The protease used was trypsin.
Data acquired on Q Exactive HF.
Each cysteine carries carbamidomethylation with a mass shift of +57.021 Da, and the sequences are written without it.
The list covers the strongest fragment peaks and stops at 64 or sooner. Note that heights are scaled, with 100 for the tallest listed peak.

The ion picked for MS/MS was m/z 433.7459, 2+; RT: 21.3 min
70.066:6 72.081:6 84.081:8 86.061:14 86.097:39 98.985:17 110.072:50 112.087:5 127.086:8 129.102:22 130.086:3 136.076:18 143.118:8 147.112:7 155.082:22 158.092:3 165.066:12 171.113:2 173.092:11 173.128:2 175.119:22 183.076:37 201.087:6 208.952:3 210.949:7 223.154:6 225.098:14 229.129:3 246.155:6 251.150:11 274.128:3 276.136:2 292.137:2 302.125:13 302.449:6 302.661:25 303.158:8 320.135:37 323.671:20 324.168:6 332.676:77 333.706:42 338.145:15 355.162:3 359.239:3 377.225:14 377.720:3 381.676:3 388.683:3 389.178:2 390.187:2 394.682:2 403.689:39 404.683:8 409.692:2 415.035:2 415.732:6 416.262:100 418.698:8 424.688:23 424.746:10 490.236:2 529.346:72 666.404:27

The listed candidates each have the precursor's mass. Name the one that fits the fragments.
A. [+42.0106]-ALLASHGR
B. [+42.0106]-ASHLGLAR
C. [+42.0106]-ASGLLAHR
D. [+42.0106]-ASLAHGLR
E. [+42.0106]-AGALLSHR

B
Matched b and y ions by option: 2 for A, 10 for B, 5 for C, 5 for D and 2 for E.

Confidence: 0.90
Fragment ions: 86.061 -> a1; 86.097 -> Imm-L/I; 110.072 -> Imm-H; 112.087 -> Imm-R-NH3; 143.118 -> internal-LG-CO; 158.092 -> y1-NH3; 171.113 -> internal-LG; 173.092 -> a2; 175.119 -> y1; 183.076 -> b2-H2O; 201.087 -> b2; 223.154 -> internal-HL-CO; 225.098 -> internal-SH; 229.129 -> y2-NH3; 246.155 -> y2; 251.150 -> internal-HL; 320.135 -> b3-H2O; 333.706 -> y6++; 338.145 -> b3; 359.239 -> y3; 377.225 -> y7++; 416.262 -> y4; 424.746 -> parent-H2O++; 490.236 -> b5-H2O; 529.346 -> y5; 666.404 -> y6